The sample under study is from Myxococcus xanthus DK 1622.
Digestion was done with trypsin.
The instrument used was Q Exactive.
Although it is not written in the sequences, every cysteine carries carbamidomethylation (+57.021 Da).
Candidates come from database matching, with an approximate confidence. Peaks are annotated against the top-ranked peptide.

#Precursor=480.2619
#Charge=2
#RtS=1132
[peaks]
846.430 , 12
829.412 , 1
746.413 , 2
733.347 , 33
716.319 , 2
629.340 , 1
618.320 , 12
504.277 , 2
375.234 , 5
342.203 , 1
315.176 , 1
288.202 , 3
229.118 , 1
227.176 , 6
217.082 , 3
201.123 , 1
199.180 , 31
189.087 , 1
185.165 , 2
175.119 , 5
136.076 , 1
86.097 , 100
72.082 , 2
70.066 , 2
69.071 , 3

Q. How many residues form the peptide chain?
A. A total of 8 residues.

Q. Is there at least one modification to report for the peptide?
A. No, there is none to report.

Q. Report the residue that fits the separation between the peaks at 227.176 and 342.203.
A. Subtraction gives 115.027, which matches the residue mass of aspartate (D) (115.027).

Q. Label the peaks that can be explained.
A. {"175.119": "y1", "288.202": "y2", "375.234": "y3", "504.277": "y4", "618.320": "y5", "733.347": "y6", "846.430": "y7", "227.176": "b2", "342.203": "b3", "716.319": "y6-NH3", "829.412": "y7-NH3", "199.180": "a2", "189.087": "int ES-CO", "201.123": "int SL", "217.082": "int ES", "229.118": "int LD", "86.097": "imm(L/I)"}

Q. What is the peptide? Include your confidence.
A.
1) ILDNESLR | 99%

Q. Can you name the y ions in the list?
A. y1, y2, y3, y4, y5, y6 and y7.

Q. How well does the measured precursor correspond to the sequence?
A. The error is +0.9 ppm relative to the theoretical m/z of 480.2615.